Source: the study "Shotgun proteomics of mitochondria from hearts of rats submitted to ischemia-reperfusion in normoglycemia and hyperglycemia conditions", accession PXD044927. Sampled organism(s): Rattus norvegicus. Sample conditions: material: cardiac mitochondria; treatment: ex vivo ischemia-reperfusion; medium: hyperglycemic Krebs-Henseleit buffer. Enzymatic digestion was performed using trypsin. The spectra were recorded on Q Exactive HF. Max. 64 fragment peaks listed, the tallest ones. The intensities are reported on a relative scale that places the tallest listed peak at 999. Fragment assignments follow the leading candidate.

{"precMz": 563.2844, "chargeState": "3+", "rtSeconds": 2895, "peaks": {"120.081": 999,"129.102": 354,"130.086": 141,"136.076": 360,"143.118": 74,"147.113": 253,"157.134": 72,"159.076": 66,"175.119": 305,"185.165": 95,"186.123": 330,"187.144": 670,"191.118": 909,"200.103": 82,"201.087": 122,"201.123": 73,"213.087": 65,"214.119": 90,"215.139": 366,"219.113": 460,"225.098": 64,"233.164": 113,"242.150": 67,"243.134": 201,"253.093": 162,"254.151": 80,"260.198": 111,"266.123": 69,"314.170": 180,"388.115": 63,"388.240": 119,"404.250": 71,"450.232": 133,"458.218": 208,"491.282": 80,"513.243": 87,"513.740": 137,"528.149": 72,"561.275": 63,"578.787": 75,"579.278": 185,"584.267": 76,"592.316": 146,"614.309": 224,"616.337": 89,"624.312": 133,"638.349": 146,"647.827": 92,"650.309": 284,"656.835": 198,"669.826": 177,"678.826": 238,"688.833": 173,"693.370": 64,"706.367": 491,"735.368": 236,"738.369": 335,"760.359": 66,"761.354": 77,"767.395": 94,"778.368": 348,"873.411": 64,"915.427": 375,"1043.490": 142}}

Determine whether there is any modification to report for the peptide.
Modifications to report: none.

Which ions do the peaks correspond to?
175.119 is y1 +R | 450.232 is y4 +TSS | 579.278 is y5 +E | 650.309 is y6 +A | 778.368 is y7 +Q | 915.427 is y8 +H | 458.218 is y8(2+) | 1043.490 is y9 +Q | 578.787 is y10(2+) +L | 614.309 is y11(2+) +A | 678.826 is y12(2+) +E | 735.368 is y13(2+) +L | 219.113 is b2 +AF | 760.359 is y7-18 | 513.243 is y9-18(2+) | 513.740 is y9-17(2+) | 669.826 is y12-18(2+) | 191.118 is a2 | 200.103 is internal QA | 201.087 is internal EA | 215.139 is internal LE-28 | 242.150 is internal LQ | 243.134 is internal LE | 266.123 is internal QH | 314.170 is internal LEA | 120.081 is imm(F)

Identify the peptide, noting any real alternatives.
* AFLEALQHQAETSSR (almost certain, 99%)
Likely interfering peptide: NVQAEEM(+15.99)VEFSSGLK/3 at m/z 561.93, with 147.113 is y1 | 214.119 is b2 | 260.198 is y2 | 404.250 is y4 | 491.282 is y5 | 638.349 is y6 | 767.395 is y7